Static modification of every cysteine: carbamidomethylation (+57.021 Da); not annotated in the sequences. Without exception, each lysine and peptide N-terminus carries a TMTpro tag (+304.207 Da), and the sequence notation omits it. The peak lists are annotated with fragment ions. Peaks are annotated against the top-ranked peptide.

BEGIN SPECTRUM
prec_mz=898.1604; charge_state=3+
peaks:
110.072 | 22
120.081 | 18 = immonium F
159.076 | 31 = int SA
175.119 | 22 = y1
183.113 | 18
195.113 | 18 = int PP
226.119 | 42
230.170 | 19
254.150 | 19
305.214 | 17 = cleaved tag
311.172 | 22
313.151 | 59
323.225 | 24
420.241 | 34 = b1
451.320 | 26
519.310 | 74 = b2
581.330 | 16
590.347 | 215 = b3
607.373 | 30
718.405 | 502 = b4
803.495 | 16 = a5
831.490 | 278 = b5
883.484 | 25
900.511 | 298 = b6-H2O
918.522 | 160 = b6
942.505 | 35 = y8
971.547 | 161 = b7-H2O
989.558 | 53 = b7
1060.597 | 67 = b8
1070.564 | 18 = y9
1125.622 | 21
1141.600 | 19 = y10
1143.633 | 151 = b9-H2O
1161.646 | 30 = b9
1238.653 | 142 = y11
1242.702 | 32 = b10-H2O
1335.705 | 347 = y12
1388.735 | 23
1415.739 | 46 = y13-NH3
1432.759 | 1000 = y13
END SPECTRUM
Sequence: DVAQLSAATVPPPAQSTTAIFFR (very strong, 99%)
PTMs: only the fixed ones
Elemental formula: C116[13C]7H195N29[15N]2O36
Mass error: +1.4 ppm
Cleavages seen: 16 of 22

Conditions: Sample organism: Python bivittatus. Ventricle lysed in SDS buffer, reduced/alkylated, SP3 digestion with Lys-C/trypsin, TMTpro 16-plex labelling, high-pH reversed-phase fractionation into 12 fractions, nano C18 LC on Q Exactive HF-X, HCD MS2 data-dependent top-15. The sample: material: heart ventricle tissue; mixed: pooled feeding timepoints (TMT multiplex). Cleaved with trypsin. Acquisition was done on Q Exactive HF-X. The peak lists were processed by MaxQuant, which moves fragments of known charge to their 1+ m/z.